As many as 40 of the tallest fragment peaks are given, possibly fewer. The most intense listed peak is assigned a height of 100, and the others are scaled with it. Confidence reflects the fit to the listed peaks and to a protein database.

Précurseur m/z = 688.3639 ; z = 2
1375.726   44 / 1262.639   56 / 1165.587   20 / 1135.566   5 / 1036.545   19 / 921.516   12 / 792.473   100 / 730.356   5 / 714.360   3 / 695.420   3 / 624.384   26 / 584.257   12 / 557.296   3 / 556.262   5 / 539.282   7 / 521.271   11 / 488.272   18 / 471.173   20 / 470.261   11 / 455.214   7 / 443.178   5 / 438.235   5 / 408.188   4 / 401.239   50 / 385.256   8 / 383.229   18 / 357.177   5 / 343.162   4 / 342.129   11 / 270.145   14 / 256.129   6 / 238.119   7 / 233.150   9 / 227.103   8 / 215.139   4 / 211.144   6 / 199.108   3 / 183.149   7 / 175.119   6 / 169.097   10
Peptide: LPEDEPAPAAPLR
Match probability: 0.99
Formula: C61H98N16O20; Theoretical neutral mass: 1374.7143 Da; Mass error: -0.8 ppm; Intensity explained: 66%; Bond coverage: 9 of 12; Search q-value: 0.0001; From protein: Glutathione hydrolase 7 (Ggt7, Q99JP7); Observed mass: 1374.713 Da; Residues the ladder does not order: P8-A10, P11-L12
Ion assignments:
169.097 int. PA
175.119 y1
183.149 a2
199.108 int. PE-CO
211.144 b2
227.103 int. PE
342.129 int. PED
385.256 y3
455.214 b4
471.173 int. PEDE
556.262 a5
584.257 b5
624.384 y6
695.420 y7
792.473 y8
921.516 y9
1036.545 y10
1165.587 y11
1262.639 y12
1375.726 prec

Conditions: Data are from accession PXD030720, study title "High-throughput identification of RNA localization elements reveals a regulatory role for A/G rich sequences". The sample was sourced from Mus musculus. The digestion used trypsin. Run on Q Exactive HF. Fragment peaks have been charge-reduced to 1+ wherever their charge could be determined.